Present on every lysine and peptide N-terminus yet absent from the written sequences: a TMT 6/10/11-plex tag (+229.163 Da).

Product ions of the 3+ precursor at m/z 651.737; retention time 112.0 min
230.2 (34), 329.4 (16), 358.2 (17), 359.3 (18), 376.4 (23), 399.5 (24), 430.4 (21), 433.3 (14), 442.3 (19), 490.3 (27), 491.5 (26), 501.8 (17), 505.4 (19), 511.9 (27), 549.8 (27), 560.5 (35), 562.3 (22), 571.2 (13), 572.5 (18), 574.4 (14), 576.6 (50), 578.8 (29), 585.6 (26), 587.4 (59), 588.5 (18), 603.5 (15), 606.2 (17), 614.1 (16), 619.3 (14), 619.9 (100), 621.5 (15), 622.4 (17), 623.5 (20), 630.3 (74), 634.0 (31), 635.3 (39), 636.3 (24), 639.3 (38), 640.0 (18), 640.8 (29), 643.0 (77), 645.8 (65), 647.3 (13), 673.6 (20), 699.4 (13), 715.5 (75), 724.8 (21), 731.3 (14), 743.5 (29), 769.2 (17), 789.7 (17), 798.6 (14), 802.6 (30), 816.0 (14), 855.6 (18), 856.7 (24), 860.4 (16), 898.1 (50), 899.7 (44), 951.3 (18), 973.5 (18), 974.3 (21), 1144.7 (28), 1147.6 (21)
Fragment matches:
m/z 358.2: y1-18 or y4^2
m/z 359.3: y1-17
m/z 376.4: y1
m/z 399.5: b3^2
m/z 505.4: y2
m/z 511.9: b5^2
m/z 576.6: b6^2
m/z 578.8: y8^2
m/z 587.4: b1
m/z 588.5: b1 13C
m/z 619.9: b7^2
m/z 635.3: y9^2
m/z 645.8: prec-18^3
m/z 715.5: y4
m/z 789.7: b10^2
m/z 802.6: y5
Leading candidate: KPLPQESPIEK
Posterior probability: 0.99
Mods: only the fixed ones | Formula: C81[13C]12H156N17[15N]3O24 | Matched intensity: 35% | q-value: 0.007 | Protein's organism: Mus musculus | Measured neutral mass: 1952.189 Da | Peptide ends: one end was not made by the enzyme | Stretches of unproven order: P4-Q5, P8-I9

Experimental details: Taxon: Mus musculus. Cleaved with trypsin. Setup: Orbitrap Fusion Lumos, CID. Low-resolution MS/MS; allow 0.5 m/z on fragment masses.